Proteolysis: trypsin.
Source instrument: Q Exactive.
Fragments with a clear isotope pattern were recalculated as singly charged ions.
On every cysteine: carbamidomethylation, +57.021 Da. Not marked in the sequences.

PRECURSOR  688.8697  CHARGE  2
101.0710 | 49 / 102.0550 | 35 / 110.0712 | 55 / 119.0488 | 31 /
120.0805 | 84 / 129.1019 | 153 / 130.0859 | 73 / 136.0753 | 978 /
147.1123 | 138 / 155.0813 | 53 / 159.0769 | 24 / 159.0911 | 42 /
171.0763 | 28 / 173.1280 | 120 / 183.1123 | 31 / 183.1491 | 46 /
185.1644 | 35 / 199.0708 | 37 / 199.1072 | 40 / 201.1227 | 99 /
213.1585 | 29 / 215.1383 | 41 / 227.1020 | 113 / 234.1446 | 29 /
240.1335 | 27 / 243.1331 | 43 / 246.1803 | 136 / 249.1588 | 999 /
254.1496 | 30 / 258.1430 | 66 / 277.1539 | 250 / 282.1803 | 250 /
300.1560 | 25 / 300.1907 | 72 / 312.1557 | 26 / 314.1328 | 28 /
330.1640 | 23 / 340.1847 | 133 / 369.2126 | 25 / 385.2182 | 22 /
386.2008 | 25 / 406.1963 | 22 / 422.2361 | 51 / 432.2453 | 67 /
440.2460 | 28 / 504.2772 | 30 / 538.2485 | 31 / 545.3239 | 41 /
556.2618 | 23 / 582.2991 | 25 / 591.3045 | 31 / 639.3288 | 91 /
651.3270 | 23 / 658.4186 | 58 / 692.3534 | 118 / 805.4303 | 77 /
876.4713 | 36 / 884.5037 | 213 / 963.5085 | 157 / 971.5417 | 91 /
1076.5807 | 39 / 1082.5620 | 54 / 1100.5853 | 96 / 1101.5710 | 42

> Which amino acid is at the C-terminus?
The residue is lysine (K).

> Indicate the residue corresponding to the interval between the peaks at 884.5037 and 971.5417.
The step is 87.0380; serine (S) has residue mass 87.0320 and matches it.

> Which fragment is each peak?
147.1123 y1, 246.1803 y2, 432.2453 y4, 545.3239 y5, 658.4186 y6, 884.5037 y8, 971.5417 y9, 1100.5853 y10, 277.1539 b2, 406.1963 b3, 129.1019 y1-H2O, 130.0859 y1-NH3, 1082.5620 y10-H2O, 249.1588 a2, 199.1072 internal-PE-CO, 215.1383 internal-IE-CO, 227.1020 internal-PE, 243.1331 internal-IE, 300.1560 internal-IAD, 312.1557 internal-IES-H2O, 314.1328 internal-ESP, 330.1640 internal-IES, 340.1847 internal-PEL, 639.3288 internal-PELIAD, 102.0550 Imm-E, 136.0753 Imm-Y

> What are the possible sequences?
{"YIESPELIADVK": "99%"}

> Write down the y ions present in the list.
y1, y2, y4, y5, y6, y8, y9 and y10.

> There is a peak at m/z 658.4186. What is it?
The peak at m/z 658.4186 is assigned to y6, which represents the last 6 residues (LIADVK), charge 1+.